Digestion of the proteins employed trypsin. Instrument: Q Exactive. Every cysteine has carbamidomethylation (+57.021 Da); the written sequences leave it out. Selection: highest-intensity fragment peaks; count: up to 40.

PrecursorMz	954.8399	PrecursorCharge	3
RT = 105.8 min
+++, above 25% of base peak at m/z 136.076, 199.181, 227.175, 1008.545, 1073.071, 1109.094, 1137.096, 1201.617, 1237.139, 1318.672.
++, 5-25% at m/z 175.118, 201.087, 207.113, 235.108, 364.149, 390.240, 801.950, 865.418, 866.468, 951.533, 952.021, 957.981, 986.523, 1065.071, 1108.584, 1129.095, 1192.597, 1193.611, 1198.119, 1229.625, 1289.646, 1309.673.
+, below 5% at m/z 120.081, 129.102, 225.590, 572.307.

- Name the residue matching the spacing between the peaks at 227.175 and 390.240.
  Peak-to-peak difference 163.065; matches tyrosine (Y), residue mass 163.063.

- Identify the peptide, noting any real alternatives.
  1) LIYAEGAENGLEFTIVRPFNWIGPR (0.99)

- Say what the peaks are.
  120.081 -> imm F; 136.076 -> imm Y; 175.118 -> y1; 199.181 -> a2; 201.087 -> int AE; 207.113 -> int YA-CO; 227.175 -> b2; 235.108 -> int YA; 364.149 -> int YAE; 390.240 -> b3; 572.307 -> b5-H2O; 801.950 -> y13++; 866.468 -> y14++; 951.533 -> y16++; 986.523 -> y8; 1008.545 -> y17++; 1073.071 -> y18++; 1108.584 -> y19++; 1109.094 -> y19++ isotope; 1137.096 -> y20++; 1192.597 -> y21-H2O++; 1201.617 -> y21++; 1237.139 -> y22++; 1309.673 -> y23-H2O++; 1318.672 -> y23++

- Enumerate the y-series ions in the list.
  y1, y8, y13, y14, y16, y17, y18, y19, y20, y21, y22 and y23.